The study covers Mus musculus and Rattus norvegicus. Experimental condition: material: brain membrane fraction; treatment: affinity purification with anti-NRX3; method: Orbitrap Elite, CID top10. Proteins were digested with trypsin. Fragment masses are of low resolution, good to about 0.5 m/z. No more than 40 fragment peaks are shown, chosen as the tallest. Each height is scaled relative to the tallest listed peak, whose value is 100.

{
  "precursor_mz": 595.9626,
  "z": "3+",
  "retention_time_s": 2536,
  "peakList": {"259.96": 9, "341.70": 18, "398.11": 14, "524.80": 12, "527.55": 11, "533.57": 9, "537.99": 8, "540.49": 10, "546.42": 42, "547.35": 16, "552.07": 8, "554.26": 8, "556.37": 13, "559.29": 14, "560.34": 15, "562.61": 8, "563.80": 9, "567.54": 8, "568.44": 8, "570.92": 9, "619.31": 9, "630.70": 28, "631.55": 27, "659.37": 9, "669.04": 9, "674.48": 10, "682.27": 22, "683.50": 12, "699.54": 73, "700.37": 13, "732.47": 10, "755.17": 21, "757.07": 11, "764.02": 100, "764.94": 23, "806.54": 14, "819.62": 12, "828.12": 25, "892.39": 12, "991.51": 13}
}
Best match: MQEHIVC[+57.0215]LTDEVRR (tentative, 55%); alternatively RMQEHIVC[+57.0215]LTDEVR (tentative, 45%)
More than one sequence is compatible with the scan.
Measured neutral mass: 1784.866 Da
Peak labels (top candidate): y_12 2+ = 764.02; y_11 2+ = 699.54; y_13-H2O 3+ = 546.42; y_10 2+ = 630.70; y_13 2+ = 828.12; b_13 2+ = 806.54; y_4 = 559.29; y_8 2+ = 524.80; y_5 = 674.48; b_2 = 259.96